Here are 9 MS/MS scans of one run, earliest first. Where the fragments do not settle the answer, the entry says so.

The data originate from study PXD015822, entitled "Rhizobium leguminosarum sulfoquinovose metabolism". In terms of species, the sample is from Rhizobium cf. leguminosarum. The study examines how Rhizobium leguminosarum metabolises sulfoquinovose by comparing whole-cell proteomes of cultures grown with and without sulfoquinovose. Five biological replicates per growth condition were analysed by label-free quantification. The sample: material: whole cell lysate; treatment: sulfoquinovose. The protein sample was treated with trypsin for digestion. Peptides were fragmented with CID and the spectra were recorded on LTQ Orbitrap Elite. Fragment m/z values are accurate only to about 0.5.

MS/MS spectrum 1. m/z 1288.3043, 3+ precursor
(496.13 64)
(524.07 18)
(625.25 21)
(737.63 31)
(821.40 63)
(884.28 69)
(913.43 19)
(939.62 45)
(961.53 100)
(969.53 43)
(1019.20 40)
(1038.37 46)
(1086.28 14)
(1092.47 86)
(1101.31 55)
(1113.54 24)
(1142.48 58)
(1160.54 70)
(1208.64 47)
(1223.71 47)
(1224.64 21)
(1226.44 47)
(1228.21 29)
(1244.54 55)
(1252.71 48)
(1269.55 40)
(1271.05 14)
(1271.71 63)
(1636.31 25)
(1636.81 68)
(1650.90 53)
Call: none found

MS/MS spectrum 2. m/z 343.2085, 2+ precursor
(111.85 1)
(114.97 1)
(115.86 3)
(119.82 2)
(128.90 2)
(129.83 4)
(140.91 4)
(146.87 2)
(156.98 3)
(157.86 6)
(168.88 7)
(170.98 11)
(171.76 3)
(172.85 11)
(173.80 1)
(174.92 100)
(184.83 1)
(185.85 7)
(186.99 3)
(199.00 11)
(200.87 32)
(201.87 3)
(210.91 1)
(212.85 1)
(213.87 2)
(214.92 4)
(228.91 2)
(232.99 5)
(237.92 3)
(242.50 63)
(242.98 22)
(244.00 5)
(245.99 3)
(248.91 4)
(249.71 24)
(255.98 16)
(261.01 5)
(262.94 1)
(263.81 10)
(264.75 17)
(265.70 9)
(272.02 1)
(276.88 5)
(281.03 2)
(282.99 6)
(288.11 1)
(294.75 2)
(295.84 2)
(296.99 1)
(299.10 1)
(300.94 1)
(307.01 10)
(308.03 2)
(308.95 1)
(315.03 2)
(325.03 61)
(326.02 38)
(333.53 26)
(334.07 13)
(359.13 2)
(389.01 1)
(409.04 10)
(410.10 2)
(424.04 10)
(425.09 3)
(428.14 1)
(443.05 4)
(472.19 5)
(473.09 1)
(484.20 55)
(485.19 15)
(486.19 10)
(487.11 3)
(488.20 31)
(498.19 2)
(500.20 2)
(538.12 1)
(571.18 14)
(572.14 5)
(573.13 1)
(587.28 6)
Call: no peptide assigned

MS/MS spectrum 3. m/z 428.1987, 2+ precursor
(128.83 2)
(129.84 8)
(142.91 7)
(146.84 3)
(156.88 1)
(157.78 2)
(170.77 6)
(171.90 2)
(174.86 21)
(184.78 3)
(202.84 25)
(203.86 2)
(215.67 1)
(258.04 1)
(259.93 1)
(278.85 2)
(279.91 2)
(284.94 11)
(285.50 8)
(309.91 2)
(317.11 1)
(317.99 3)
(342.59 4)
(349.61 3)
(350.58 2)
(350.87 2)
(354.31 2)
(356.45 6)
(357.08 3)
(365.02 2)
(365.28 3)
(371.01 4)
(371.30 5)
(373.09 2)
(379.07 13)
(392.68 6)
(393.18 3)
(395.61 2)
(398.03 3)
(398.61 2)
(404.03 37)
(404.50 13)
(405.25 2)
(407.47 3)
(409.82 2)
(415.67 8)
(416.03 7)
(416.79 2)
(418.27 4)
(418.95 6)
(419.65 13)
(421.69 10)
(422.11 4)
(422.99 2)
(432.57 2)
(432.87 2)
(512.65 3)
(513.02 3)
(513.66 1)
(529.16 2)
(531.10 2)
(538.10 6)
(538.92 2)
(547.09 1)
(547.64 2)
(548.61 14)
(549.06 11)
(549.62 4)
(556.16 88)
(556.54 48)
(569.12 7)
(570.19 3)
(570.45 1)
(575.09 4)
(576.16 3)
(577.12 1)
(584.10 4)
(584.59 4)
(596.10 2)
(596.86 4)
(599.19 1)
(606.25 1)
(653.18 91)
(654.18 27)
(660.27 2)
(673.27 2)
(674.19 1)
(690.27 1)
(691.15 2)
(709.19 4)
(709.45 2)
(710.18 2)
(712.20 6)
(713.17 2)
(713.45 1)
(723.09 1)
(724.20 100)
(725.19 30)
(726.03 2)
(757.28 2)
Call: MADDYLK, probability 0.75
Assigned peaks:
129.84 → y1-17
146.84 → y1
174.86 → a2
202.84 → b2
317.99 → b3
432.87 → b4
538.10 → y4
538.92 → y4 13C
653.18 → y5
654.18 → y5 13C
709.19 → b6
724.20 → y6
725.19 → y6 13C

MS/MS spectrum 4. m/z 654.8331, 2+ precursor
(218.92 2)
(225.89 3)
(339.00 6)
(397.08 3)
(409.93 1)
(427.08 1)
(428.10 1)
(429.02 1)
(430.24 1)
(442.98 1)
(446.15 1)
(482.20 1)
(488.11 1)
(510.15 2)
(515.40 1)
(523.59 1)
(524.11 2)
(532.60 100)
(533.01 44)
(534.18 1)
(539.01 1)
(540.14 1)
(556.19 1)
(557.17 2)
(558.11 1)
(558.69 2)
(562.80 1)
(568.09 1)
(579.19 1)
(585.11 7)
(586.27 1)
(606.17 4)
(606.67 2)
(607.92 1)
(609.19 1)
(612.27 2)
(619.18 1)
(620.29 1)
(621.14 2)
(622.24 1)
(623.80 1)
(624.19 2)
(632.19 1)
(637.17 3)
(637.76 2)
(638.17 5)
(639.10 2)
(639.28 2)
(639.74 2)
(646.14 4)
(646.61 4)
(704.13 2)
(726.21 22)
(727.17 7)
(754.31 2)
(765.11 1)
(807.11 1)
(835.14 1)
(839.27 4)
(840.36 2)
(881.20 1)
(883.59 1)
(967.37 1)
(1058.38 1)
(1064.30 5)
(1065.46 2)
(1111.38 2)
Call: none found

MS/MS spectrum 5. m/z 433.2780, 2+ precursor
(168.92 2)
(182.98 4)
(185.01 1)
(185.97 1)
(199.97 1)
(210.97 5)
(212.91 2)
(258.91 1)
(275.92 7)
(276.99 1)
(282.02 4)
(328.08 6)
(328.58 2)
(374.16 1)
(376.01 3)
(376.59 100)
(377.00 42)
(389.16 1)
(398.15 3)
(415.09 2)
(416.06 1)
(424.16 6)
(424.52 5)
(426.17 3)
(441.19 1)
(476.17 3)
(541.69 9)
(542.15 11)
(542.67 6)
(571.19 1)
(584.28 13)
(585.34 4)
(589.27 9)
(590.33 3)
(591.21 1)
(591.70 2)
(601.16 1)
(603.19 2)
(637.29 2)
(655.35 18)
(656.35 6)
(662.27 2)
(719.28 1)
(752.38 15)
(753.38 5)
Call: IPAPLGIGK, probability 0.85
Modified residues: none
Error: -2.1 ppm
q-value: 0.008
Order not shown by the fragments: P4-K9
Assigned peaks:
182.98 → a2
210.97 → b2
282.02 → b3
328.08 → y7^2
376.59 → y8^2
424.16 → p-18^2
584.28 → y6
585.34 → y6 13C
637.29 → y7-18
655.35 → y7
656.35 → y7 13C
752.38 → y8
753.38 → y8 13C

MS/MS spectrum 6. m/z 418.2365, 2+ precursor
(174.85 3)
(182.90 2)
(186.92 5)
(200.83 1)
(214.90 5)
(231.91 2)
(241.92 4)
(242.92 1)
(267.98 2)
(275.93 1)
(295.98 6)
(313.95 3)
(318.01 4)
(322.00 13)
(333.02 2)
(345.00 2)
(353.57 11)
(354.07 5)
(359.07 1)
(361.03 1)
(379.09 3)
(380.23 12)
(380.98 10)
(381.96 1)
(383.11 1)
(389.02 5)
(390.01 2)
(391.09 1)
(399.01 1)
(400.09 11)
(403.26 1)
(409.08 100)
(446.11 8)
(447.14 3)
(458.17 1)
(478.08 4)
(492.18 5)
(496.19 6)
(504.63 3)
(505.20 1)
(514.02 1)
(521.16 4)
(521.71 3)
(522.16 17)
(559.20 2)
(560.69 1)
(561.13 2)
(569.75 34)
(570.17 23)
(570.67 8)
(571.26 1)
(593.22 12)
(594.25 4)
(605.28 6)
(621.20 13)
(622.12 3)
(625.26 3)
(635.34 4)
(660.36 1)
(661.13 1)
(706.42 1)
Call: EAILSFR, probability 0.90
Modified residues: none
Error: -1.8 ppm
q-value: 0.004
Order not shown by the fragments: L4-S5, F6-R7
Assigned peaks:
295.98 → b3-18
313.95 → b3
322.00 → y2
353.57 → y6^2
496.19 → b5-18
522.16 → y4
635.34 → y5

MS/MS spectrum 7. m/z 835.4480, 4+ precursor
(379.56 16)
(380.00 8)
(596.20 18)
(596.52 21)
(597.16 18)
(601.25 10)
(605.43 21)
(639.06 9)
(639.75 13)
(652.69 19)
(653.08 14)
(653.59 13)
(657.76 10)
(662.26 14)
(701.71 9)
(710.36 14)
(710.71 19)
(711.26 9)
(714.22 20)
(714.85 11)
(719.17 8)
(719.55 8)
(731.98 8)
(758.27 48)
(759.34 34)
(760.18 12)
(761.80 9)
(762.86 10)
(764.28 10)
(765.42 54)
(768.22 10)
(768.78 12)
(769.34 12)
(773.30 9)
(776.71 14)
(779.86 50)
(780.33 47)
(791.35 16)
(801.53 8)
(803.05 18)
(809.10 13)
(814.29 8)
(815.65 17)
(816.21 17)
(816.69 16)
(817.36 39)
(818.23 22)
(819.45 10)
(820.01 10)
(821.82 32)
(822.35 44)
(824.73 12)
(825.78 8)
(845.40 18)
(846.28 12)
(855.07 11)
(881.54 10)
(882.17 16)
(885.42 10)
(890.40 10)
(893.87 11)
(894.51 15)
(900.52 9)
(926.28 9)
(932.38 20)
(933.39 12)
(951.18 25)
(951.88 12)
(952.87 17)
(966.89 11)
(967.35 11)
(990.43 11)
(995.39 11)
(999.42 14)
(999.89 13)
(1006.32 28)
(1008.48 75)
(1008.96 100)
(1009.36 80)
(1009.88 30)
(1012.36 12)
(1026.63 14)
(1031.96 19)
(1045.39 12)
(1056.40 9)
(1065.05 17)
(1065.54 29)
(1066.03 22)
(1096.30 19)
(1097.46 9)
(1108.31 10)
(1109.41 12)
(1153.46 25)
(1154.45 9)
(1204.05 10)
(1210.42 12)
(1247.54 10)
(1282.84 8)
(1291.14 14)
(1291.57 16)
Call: unassigned

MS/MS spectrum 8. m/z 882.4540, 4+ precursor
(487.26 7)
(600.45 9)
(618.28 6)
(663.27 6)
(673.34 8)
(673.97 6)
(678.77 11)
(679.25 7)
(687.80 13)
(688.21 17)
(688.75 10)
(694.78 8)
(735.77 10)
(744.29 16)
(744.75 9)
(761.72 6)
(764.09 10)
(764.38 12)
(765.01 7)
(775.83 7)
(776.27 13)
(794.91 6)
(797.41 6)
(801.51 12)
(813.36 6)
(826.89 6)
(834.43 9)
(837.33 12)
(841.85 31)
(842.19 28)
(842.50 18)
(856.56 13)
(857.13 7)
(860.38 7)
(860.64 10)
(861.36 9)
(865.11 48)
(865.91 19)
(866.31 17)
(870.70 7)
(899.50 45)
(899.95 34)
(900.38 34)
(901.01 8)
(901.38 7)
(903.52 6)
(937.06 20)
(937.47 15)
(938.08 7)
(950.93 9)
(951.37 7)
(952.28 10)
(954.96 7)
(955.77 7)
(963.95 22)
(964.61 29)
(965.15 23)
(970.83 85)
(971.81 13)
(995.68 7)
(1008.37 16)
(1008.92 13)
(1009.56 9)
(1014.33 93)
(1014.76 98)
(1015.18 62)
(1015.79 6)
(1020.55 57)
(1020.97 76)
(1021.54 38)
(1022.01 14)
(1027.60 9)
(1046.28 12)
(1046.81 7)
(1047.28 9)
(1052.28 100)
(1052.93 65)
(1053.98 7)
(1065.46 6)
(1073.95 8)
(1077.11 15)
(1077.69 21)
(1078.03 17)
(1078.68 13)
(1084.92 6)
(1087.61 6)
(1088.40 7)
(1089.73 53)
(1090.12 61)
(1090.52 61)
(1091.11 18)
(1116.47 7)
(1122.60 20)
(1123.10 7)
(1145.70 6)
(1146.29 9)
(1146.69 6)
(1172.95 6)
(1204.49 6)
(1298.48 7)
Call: YPILMTTDNSTHILEPIAQIYARPDEQLAGR, probability 0.95
Modified residues: none
Error: -1.6 ppm
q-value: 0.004
Order not shown by the fragments: Y1-P2, T7-T11, P16-D25, E26-R31
Assigned peaks:
487.26 → b4
618.28 → b5
673.34 → y6
687.80 → b12^2
744.29 → b13^2
764.38 → y20^3
856.56 → b15-18^2
865.11 → y23^3 or b15^2
899.50 → y16^2
937.06 → y25^3
963.95 → y17^2
970.83 → b17^2 or y26^3
1014.33 → y27^3
1020.97 → y18^2
1052.28 → y28^3
1077.11 → y19^2
1089.73 → y29^3
1145.70 → y20^2

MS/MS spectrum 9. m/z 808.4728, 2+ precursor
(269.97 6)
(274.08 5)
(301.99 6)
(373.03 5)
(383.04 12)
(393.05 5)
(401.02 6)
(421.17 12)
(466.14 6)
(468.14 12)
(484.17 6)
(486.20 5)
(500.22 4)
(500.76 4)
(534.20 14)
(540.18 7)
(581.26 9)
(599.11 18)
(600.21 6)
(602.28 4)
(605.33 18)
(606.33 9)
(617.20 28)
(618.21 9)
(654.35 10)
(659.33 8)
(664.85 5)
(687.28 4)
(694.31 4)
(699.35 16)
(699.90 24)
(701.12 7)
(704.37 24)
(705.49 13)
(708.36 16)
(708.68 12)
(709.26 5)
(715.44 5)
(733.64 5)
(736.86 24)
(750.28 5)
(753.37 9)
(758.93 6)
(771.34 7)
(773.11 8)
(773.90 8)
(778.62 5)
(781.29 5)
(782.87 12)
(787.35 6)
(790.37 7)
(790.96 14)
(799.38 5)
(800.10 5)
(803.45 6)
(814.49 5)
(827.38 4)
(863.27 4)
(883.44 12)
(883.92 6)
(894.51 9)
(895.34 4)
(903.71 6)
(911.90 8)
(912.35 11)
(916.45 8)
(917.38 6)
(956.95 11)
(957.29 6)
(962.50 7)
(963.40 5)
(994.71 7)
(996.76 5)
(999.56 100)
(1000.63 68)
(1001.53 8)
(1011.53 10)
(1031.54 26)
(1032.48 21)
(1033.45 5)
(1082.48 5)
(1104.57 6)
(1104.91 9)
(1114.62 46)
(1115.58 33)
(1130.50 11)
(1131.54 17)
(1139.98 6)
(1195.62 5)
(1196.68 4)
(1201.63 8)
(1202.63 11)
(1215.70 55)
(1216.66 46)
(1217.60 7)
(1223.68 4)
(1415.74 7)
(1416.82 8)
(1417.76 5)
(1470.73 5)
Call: no reliable match